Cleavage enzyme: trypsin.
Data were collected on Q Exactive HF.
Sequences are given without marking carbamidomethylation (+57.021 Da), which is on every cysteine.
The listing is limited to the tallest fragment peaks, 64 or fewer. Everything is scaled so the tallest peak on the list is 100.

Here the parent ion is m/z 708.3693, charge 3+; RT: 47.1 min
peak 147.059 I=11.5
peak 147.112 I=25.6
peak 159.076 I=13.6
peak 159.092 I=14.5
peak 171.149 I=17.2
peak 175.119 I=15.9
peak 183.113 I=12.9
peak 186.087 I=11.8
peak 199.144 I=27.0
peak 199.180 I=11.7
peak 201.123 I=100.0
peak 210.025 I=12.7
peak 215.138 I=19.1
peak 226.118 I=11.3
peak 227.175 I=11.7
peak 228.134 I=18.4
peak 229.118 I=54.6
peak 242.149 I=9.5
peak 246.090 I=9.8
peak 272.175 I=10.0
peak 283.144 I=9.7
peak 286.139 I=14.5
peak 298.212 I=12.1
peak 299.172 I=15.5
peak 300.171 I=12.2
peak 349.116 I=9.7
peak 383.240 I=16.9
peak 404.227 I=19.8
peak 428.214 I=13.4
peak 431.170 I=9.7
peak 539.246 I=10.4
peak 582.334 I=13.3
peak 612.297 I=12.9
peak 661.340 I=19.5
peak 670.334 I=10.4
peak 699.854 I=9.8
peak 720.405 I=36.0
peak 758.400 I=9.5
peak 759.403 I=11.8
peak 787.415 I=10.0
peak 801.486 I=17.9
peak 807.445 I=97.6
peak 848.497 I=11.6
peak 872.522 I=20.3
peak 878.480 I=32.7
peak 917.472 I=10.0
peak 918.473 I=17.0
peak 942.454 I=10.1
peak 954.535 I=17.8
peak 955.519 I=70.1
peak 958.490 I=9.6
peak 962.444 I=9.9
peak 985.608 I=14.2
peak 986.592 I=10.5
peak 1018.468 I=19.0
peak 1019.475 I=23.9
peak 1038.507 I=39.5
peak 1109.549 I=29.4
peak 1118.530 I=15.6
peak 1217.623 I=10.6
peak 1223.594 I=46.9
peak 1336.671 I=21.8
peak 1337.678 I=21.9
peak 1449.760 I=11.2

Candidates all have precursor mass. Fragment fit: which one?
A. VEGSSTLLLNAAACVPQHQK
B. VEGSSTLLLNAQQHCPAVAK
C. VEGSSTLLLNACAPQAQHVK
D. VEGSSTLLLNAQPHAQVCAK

Answer C: VEGSSTLLLNACAPQAQHVK.

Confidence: 99%
Interpreted peaks: 147.112 = y1, 186.087 = int. NA, 199.180 = int. LL-CO, 201.123 = a2, 215.138 = int. TL, 226.118 = int. PQ, 227.175 = int. LL, 228.134 = int. LN, 229.118 = b2, 286.139 = b3, 299.172 = int. LNA, 383.240 = y3, 404.227 = y7²⁺, 582.334 = y5, 612.297 = y11²⁺, 661.340 = int. PQAQHV, 787.415 = b8, 807.445 = y7, 878.480 = y8, 1038.507 = y9, 1109.549 = y10, 1223.594 = y11, 1336.671 = y12, 1337.678 = y12 isotope, 1449.760 = y13